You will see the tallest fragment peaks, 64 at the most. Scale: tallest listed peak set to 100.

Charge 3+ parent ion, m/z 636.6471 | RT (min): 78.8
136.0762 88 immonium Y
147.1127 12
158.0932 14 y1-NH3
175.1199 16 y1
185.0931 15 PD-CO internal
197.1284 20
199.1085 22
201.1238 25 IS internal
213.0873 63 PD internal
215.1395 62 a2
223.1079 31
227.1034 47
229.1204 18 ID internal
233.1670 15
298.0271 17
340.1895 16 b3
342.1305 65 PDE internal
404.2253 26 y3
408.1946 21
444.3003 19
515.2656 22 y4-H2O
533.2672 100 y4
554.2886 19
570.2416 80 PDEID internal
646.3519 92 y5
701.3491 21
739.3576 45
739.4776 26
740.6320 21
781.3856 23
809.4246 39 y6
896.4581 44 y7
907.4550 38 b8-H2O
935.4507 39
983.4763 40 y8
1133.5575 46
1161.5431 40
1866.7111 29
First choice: ELPDEIDISSYIEQTR (confident)
PTMs: none; Precursor neutral mass: 1906.919 Da; Peptide ends: one end was not made by the enzyme; Order not shown by the fragments: E1-P3, D4-I8, Q14-T15

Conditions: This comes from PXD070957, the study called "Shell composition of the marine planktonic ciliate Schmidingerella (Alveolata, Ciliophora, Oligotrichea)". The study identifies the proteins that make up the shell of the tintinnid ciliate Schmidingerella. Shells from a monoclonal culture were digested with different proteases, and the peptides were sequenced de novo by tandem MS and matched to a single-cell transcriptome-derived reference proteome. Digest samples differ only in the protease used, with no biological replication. Experimental condition: organism: Schmidingerella; strain: SPMC 176; material: shells; medium: artificial seawater with f/2 medium, fed Heterocapsa triquetra and Isochrysis galbana; extract: proteinase K then trypsin digest. Cleaved with trypsin. MS/MS on Q Exactive, fragmentation by HCD.